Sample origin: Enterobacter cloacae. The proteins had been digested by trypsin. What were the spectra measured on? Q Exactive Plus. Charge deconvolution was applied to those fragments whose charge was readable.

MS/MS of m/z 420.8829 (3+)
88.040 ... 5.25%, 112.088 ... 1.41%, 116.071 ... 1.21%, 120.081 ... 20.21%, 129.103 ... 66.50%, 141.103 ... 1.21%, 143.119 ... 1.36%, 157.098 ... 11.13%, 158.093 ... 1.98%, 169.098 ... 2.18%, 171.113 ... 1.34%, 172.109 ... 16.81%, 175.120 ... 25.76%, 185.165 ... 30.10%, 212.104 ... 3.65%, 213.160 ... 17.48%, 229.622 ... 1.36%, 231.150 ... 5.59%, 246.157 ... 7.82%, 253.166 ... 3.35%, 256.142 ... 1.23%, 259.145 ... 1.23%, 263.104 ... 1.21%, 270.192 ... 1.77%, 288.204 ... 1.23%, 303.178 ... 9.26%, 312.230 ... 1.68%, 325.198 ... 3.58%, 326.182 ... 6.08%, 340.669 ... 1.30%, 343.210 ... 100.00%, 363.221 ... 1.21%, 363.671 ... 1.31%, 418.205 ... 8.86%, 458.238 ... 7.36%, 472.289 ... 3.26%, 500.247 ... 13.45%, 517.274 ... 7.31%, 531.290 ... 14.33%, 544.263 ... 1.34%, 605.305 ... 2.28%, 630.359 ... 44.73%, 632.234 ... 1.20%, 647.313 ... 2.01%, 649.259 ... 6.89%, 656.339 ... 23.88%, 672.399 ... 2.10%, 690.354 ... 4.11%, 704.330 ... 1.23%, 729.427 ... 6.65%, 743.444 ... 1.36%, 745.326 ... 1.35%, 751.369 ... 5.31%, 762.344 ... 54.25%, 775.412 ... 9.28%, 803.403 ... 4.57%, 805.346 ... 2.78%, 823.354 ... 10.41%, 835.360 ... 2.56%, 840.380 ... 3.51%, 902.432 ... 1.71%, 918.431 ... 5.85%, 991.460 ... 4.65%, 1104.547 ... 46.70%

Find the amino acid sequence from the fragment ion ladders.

The neutral mass is 1259.627 Da for the 3+ precursor at m/z 420.8829.

Stepping through the y ions from the C-terminus, beginning from water plus a proton (19.018):
y1 175.120: +156.102 = R
y2 246.157: +71.037 = A
y3 343.210: +97.053 = P
y4 458.238: +115.028 = D
y5 605.305: +147.067 = F
y7 835.360: +230.055 = a mass that would fit D + D
y8 991.460: +156.100 = R
y9 1104.547: +113.087 = L/I
Spacing between the final y ion and MH+: 156.09 = possibly R, or G + V (order not shown)

b series from the N-terminal end, starting value H+ (1.007):
b ion 157.098: +156.091 = possibly R, or G + V (order not shown)
b ion 656.339: +499.241 = an open gap
b ion 803.403: +147.064 = F
b ion 918.431: +115.028 = D
Mass difference, last b ion to MH+ minus H2O: 324.19 = an open gap

Reading, N- to C-terminus: <156.091>LR<230.055>FDPAR (unresolved stretches are given as masses). L is written for L/I.

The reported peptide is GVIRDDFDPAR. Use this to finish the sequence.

156.091 Da is GV, whose residues add up to 156.090.
230.055 Da is DD, whose residues add up to 230.054.
Total: 1259.626 Da calculated, 1259.627 Da from the precursor.

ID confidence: 0.99
Assignments:
mz,ion
343.210,y3
129.103,a2
1104.547,y9
185.165,VI-28 internal
175.120,y1
656.339,b6
120.081,imm(F)
213.160,VI internal
172.109,y3(2+)
500.247,IRDD internal
157.098,b2
775.412,a7
246.157,y2
458.238,y4
326.182,y3-17
918.431,b8
88.040,imm(D)
991.460,y8
803.403,b7
325.198,y3-18
835.360,y7
605.305,y5
169.098,PA internal
158.093,y1-17
270.192,IR internal
112.088,imm(R-17)
229.622,y4(2+)
544.263,y9-17(2+)
263.104,DF internal
141.103,PA-28 internal